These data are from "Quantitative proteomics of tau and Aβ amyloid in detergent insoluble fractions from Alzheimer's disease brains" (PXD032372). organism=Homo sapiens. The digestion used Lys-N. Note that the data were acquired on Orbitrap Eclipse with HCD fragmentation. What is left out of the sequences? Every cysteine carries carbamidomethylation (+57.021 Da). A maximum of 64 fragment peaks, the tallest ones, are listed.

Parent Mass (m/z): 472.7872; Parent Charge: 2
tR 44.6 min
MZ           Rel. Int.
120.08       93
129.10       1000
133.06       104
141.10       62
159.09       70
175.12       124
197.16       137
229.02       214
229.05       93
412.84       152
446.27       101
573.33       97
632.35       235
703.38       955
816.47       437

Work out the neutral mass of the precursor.
Computed: 943.560 Da. Method: (m/z − 1.00728) × 2.

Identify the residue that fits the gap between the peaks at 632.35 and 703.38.
Difference 71.03, in line with alanine (A) (residue mass 71.04).

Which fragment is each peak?
- y(1)+, 175.12
- y(4)+, 446.27
- y(5)+, 632.35
- y(6)+, 703.38
- y(7)+, 816.47
- imm. W, 159.09

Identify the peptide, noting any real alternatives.
#1 KIAWALSR [99%]

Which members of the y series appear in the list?
y1, y4, y5, y6 and y7.

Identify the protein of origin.
Lactoylglutathione lyase (GLO1, Q04760), residues 88 to 95.